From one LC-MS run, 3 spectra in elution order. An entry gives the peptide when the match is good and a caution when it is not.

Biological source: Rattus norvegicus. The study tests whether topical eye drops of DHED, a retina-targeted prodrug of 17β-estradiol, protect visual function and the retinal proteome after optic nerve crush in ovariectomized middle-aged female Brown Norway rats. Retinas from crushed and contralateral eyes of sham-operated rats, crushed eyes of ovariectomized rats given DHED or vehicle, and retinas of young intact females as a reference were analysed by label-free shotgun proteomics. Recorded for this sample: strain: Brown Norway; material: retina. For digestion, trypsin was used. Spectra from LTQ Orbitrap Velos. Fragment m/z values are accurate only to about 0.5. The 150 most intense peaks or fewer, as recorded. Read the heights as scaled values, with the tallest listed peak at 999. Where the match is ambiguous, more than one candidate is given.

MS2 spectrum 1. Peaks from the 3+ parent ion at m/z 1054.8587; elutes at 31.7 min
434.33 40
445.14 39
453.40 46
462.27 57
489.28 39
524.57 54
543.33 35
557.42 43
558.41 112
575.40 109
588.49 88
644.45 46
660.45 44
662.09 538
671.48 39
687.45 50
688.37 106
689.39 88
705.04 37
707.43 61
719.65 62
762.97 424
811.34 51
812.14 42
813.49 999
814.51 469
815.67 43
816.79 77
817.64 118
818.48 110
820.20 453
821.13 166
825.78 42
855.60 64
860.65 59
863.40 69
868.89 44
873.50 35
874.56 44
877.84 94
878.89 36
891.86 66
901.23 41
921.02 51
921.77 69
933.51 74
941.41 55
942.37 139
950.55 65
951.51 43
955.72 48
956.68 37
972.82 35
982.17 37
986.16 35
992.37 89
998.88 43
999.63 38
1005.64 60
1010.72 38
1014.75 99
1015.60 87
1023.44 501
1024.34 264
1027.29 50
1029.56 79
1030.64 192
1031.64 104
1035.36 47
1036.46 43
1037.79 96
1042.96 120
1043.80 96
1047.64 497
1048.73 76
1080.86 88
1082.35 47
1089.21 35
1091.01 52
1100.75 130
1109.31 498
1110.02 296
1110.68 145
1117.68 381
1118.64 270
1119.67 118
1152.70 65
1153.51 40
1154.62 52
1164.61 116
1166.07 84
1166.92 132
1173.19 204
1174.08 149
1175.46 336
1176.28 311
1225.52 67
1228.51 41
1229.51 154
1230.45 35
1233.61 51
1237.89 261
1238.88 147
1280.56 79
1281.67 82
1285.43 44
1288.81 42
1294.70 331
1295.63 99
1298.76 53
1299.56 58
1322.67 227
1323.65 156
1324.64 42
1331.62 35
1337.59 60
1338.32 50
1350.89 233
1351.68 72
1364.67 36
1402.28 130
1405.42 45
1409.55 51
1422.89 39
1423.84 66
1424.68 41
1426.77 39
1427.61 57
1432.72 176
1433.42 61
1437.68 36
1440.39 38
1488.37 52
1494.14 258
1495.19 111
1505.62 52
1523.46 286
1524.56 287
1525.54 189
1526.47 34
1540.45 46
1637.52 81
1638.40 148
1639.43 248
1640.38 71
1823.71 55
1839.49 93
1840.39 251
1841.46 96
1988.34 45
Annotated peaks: b4-NH3 = 445.14 | b4 = 462.27 | y4 = 489.28 | b5 = 575.40 | y11++ or y5 = 588.49 | y12++ = 662.09 | b6 = 688.37 | y14++ = 762.97 | y7 = 813.49 | y7 isotope = 814.51 | y15++ or b14++ = 820.20 | y16++ = 877.84 | b16++ = 921.02 | y17++ = 942.37 | y8 = 950.55 | y8 isotope = 951.51 | y18++ = 1023.44 | y9 = 1047.64 | y9 isotope = 1048.73 | y19++ = 1080.86 | y20++ = 1109.31 | b10 = 1117.68 | y21-H2O++ = 1164.61 | y11 = 1175.46 | y11 isotope = 1176.28 | y22++ = 1237.89 | b11 = 1280.56 | y23++ = 1294.70 | y12 = 1322.67 | y12 isotope = 1323.65 | b24++ = 1337.59 | y24++ = 1350.89 | y25++ = 1432.72 | y13 = 1437.68 | b13-H2O = 1505.62
Ranking:
1. GLQYLLEKGDYKDN(deam)SDFGAPHPQVQSVR [0.98]
Theoretical neutral mass: 3161.5418 Da
Precursor error: +3.9 ppm
Bonds covered: 17 of 27
Source protein: Beta-crystallin B2 (Crybb2, P62697)
Taxon: Rattus norvegicus

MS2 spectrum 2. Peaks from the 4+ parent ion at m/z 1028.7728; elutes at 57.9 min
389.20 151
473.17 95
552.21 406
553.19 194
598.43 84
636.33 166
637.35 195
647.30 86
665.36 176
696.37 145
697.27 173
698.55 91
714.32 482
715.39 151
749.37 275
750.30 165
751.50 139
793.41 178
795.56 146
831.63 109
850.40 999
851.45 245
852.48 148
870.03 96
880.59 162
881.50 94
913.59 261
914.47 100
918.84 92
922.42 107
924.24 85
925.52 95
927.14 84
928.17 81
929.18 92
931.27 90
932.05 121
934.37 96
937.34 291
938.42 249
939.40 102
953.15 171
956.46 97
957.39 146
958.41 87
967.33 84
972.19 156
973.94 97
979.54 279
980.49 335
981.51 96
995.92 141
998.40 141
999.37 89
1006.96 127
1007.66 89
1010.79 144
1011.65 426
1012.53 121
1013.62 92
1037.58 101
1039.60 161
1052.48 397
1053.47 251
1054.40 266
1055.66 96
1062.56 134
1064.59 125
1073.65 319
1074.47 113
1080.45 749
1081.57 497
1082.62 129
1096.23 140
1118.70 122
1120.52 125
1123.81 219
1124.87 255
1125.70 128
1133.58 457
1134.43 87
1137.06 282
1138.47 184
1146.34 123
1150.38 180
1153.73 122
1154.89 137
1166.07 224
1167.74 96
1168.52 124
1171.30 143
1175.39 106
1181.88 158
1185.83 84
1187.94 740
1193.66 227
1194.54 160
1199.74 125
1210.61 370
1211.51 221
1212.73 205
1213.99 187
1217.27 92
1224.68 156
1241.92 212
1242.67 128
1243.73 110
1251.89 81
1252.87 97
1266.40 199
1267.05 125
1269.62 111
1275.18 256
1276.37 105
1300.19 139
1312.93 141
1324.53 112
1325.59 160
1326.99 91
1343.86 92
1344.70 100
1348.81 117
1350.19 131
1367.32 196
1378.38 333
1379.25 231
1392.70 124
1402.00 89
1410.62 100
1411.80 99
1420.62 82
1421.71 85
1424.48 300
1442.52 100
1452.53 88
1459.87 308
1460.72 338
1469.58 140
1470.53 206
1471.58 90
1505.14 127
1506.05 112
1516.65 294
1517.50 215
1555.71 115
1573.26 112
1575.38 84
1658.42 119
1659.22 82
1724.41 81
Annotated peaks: y3 = 389.20 | b5 = 473.17 | y4 = 552.21 | y4 isotope = 553.19 | y5-H2O = 647.30 | y5 = 665.36 | b7-NH3 = 697.27 | b7 = 714.32 | b7 isotope = 715.39 | y6 = 793.41 | y7 = 850.40 | y7 isotope = 851.45 | b10 = 1037.58 | y9 = 1080.45 | y9 isotope = 1081.57 | y30+++ = 1133.58 | y10 = 1193.66 | y10 isotope = 1194.54 | b23++ = 1242.67 | b12 = 1269.62 | b26++ = 1378.38 | y25++ = 1421.71 | b27++ = 1459.87
Ranking:
1. NGSITQIPILTMPNDDITHPIPDLTGYITEGQIYVDR picked at isotope +1 [0.90]
Theoretical neutral mass: 4110.0620 Da
Bonds covered: 13 of 36
Source protein: V-type proton ATPase subunit B, brain isoform (Atp6v1b2, P62815)
Taxon: Rattus norvegicus

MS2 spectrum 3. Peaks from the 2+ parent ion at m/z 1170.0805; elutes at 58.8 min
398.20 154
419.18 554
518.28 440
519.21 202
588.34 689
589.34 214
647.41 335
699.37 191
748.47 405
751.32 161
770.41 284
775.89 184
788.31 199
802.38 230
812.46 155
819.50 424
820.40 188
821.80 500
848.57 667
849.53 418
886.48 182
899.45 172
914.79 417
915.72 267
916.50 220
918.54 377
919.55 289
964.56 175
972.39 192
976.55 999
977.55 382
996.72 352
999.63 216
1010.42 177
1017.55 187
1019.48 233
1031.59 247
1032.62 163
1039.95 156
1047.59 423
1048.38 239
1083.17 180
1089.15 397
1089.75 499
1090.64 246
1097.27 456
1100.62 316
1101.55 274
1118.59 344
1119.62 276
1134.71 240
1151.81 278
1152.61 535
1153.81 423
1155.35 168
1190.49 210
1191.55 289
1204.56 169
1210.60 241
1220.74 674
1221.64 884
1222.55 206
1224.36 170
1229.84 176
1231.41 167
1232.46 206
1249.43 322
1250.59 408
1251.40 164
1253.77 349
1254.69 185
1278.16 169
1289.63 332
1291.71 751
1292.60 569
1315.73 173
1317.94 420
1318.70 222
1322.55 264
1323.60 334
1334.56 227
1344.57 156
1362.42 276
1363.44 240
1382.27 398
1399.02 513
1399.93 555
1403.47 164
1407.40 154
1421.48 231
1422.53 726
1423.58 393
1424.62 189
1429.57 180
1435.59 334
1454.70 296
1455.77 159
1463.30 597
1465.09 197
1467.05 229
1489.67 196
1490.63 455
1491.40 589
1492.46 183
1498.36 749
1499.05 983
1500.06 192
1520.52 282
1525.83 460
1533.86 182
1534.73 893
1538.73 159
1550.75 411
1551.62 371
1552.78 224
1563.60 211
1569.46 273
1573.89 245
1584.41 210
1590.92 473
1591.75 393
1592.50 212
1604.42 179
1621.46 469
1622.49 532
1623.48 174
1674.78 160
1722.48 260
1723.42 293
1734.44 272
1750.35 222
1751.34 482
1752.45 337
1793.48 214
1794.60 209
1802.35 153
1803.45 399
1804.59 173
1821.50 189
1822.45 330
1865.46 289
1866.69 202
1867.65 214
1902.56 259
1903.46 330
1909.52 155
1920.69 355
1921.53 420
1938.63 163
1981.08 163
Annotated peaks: y6 = 588.34 | y6 isotope = 589.34 | b7-H2O = 699.37 | b8-H2O = 770.41 | y14++ = 775.89 | b8 = 788.31 | y8 = 848.57 | y8 isotope = 849.53 | b9-NH3 = 899.45 | y9 = 976.55 | y9 isotope = 977.55 | b10 = 1047.59 | y10 = 1089.75 | y10 isotope = 1090.64 | b11 = 1118.59 | b11 isotope = 1119.62 | y11 = 1220.74 | b12-NH3 = 1232.46 | b12 = 1249.43 | y12 = 1291.71 | y12 isotope = 1292.60 | b13-H2O = 1344.57 | y13 = 1422.53 | y13 isotope = 1423.58 | b14 = 1490.63 | y14 = 1550.75 | y14 isotope = 1551.62
Ranking:
1. VAMQDATAQMAMLQFISSGLPK picked at isotope +1 [0.60]
2. VAMQDATAQMAMLQ(deam)FISSGLPK [0.25]
A deamidated peptide is hard to tell from a heavier isotope of the unmodified one.
Source protein: Aconitate hydratase, mitochondrial (Aco2, Q9ER34)
Taxon: Rattus norvegicus